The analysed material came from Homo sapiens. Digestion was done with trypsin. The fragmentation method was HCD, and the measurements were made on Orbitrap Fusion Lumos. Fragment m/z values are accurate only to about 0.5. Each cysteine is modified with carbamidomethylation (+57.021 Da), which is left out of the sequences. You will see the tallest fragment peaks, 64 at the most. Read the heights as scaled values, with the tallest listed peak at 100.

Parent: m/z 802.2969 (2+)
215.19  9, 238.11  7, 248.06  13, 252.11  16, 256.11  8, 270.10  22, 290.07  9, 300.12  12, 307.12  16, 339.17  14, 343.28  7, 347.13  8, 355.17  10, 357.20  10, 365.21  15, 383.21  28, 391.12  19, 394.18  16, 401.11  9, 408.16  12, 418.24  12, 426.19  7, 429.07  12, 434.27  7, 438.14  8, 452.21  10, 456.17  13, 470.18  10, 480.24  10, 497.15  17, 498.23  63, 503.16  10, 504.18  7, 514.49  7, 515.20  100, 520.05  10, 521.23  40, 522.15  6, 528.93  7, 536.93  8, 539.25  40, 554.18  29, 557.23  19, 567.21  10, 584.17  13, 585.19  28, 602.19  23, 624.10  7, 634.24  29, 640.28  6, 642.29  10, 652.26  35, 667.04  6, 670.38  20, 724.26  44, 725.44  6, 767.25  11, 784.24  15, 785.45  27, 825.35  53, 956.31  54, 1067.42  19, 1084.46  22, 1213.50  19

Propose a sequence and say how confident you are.
- DDCEQMTGLCSCK	near certain, 99%

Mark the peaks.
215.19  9 [n/a], 238.11  7 [n/a], 248.06  13 [n/a], 252.11  16 [n/a], 256.11  8 [n/a], 270.10  22 [n/a], 290.07  9 [y(2)-NH3], 300.12  12 [n/a], 307.12  16 [y(2)], 339.17  14 [n/a], 343.28  7 [n/a], 347.13  8 [n/a], 355.17  10 [n/a], 357.20  10 [n/a], 365.21  15 [n/a], 383.21  28 [n/a], 391.12  19 [b(3)], 394.18  16 [y(3)], 401.11  9 [n/a], 408.16  12 [n/a], 418.24  12 [n/a], 426.19  7 [n/a], 429.07  12 [n/a], 434.27  7 [n/a], 438.14  8 [n/a], 452.21  10 [n/a], 456.17  13 [n/a], 470.18  10 [n/a], 480.24  10 [n/a], 497.15  17 [n/a], 498.23  63 [n/a], 503.16  10 [n/a], 504.18  7 [n/a], 514.49  7 [n/a], 515.20  100 [n/a], 520.05  10 [b(4)], 521.23  40 [n/a], 522.15  6 [n/a], 528.93  7 [n/a], 536.93  8 [n/a], 539.25  40 [n/a], 554.18  29 [y(4)], 557.23  19 [n/a], 567.21  10 [n/a], 584.17  13 [n/a], 585.19  28 [n/a], 602.19  23 [n/a], 624.10  7 [n/a], 634.24  29 [n/a], 640.28  6 [n/a], 642.29  10 [n/a], 652.26  35 [n/a], 667.04  6 [n/a], 670.38  20 [n/a], 724.26  44 [y(6)], 725.44  6 [y(6) isotope], 767.25  11 [n/a], 784.24  15 [n/a], 785.45  27 [n/a], 825.35  53 [y(7)], 956.31  54 [y(8)], 1067.42  19 [y(9)-NH3], 1084.46  22 [y(9)], 1213.50  19 [y(10)]